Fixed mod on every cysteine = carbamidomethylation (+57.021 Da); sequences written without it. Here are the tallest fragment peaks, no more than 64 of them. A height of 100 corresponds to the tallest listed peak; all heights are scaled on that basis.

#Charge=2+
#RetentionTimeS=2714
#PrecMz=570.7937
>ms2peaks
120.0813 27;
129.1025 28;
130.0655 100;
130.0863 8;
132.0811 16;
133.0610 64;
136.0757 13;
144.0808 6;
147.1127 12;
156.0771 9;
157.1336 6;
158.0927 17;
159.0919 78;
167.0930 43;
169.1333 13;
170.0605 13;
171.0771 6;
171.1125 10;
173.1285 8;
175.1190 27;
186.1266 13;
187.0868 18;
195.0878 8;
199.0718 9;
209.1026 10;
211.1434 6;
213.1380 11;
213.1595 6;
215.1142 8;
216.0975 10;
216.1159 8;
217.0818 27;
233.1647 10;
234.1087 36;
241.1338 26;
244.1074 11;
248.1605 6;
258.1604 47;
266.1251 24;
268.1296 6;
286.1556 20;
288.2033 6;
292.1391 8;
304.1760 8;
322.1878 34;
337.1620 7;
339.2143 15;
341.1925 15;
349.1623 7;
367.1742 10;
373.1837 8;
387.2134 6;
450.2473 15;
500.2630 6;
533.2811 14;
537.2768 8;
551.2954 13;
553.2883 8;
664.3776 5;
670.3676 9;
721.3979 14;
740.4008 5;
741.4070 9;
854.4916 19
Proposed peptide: LAHQTLGWTN (0.99)
Modified residues: none | Mass error: +0.4 ppm | Explained intensity: 33% | Bond coverage: 7 of 9 | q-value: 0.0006 | Taxon: Proteus mirabilis | Stretches of unproven order: L1-H3
Peak identities:
159.0919 → Imm-W
133.0610 → y1
234.1087 → y2
322.1878 → b3
217.0818 → y2-NH3
450.2473 → b4
721.3979 → b7
533.2811 → b5-H2O
551.2954 → b5
367.1742 → int. HQT
216.0975 → y2-H2O
304.1760 → b3-H2O
337.1620 → int. AHQ
349.1623 → int. HQT-H2O
157.1336 → a2
664.3776 → b6

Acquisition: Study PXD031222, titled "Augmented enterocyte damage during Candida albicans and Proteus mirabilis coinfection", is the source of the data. Species listed for the study: Candida albicans and Proteus mirabilis HI4320. Recorded for this sample: strain: HI4320; medium: KBM cell culture medium; treatment: none (unconditioned medium); time: 5 h. The sample was digested using trypsin. These spectra were measured on Q Exactive HF.